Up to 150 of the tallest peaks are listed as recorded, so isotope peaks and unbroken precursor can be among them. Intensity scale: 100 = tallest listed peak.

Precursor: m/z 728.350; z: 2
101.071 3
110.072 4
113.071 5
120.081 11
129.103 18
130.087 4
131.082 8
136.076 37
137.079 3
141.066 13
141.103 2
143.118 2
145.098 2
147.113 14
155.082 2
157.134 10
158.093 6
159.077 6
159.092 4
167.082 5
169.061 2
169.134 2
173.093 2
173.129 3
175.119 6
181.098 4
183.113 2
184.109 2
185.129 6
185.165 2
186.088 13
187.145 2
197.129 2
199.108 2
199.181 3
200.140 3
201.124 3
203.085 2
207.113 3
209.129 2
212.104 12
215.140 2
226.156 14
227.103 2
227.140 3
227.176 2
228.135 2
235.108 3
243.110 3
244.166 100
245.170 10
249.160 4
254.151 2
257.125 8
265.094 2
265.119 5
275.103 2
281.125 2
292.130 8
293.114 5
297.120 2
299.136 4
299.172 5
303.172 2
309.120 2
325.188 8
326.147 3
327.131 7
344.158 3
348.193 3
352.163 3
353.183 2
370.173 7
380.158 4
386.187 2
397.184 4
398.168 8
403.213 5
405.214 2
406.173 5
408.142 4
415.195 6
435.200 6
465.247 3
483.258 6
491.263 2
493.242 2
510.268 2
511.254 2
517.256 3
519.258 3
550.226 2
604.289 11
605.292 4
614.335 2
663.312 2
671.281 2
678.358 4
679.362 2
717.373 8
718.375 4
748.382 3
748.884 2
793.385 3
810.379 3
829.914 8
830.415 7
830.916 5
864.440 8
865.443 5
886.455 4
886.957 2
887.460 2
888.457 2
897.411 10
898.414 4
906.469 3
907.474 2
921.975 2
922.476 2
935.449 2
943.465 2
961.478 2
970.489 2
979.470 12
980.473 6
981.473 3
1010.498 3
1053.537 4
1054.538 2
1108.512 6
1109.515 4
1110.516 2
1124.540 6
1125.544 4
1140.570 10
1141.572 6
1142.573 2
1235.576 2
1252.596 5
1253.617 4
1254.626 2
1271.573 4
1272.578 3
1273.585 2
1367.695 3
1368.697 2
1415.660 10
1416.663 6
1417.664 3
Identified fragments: {"175.119": "y1+ +R", "403.213": "y3+ +PM", "517.256": "y4+ +N", "604.289": "y5+ +S", "717.373": "y6+ +L", "864.440": "y7+ +F", "979.470": "y8+ +D", "1108.512": "y9+ +E", "1271.573": "y10+ +Y", "185.129": "b2+ +LA", "348.193": "b3+ +Y", "158.093": "y1-NH3+", "386.187": "y3-NH3+", "157.134": "a2+", "281.125": "int SNP-H2O", "299.136": "int SNP", "408.142": "int YED", "120.081": "imm. F", "136.076": "imm. Y", "137.079": "imm. Y 13C", "605.292": "y5+ 13C", "718.375": "y6+ 13C", "865.443": "y7+ 13C", "980.473": "y8+ 13C", "981.473": "y8+ 13C2", "1109.515": "y9+ 13C", "1110.516": "y9+ 13C2", "1272.578": "y10+ 13C", "1273.585": "y10+ 13C2"}
Proposed sequence: LAYEDFLSNPMR
Conf.: confident, 99%
Modified residues: none
Share of listed intensity explained: 24%
Bonds covered: 9 of 11

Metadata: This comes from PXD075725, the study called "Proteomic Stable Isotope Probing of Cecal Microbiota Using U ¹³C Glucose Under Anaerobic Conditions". Experimental condition: organism: mouse cecal microbiota; treatment: 100% U-13C glucose labelling; medium: deoxygenated M9 medium with 0.3 g/L sodium thioglycolate; setting: anaerobic incubation. The peptides come from proteins digested with trypsin. Instrument = Orbitrap Fusion Lumos; fragmentation = HCD.